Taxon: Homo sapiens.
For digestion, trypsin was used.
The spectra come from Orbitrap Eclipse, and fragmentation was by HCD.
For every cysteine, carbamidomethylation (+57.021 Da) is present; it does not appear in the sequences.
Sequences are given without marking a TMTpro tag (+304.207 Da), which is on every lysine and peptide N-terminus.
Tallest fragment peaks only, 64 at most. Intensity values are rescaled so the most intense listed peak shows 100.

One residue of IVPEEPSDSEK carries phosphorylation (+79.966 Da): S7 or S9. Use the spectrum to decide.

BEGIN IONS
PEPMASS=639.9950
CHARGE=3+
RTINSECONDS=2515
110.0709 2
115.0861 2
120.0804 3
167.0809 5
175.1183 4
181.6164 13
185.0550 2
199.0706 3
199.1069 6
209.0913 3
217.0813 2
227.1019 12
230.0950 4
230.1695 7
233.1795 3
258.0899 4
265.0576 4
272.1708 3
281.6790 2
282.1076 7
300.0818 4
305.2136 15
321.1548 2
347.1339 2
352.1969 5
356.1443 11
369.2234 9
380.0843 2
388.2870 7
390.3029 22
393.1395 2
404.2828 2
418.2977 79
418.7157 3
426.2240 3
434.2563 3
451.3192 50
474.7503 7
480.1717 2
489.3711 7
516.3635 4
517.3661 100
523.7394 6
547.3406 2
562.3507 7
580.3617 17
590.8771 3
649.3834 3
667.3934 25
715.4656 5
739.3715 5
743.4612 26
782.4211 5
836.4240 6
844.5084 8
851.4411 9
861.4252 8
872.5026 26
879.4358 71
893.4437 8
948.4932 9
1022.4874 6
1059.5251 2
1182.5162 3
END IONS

There is a fit between y3 at 667.3934 and y4 at 782.4211 and S7, and none between y3 at 667.3934 and y4 at 782.4211 and S9. IVPEEPS[Phospho]DSEK, modified at S7.

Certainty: 99%
Ions assigned: 517.3661 -> b2, 418.2977 -> b1, 451.3192 -> y1, 872.5026 -> b5, 743.4612 -> b4, 667.3934 -> y3, 390.3029 -> a1, 580.3617 -> y2, 305.2136 -> tag ion, 227.1019 -> internal-PE, 356.1443 -> internal-PEE, 948.4932 -> y6-H3PO4, 851.4411 -> y5-H3PO4, 844.5084 -> a5, 489.3711 -> a2, 474.7503 -> y6-H3PO4^2, 562.3507 -> y2-H2O, 199.1069 -> internal-PE-CO, 523.7394 -> y6^2, 715.4656 -> a4, 782.4211 -> y4, 265.0576 -> internal-PS[Phospho], 426.2240 -> y5-H3PO4^2, 199.0706 -> internal-SE-H2O, 649.3834 -> y3-H2O, 209.0913 -> internal-PE-H2O, 217.0813 -> internal-SE, 281.6790 -> y2-H2O^2, 380.0843 -> internal-PS[Phospho]D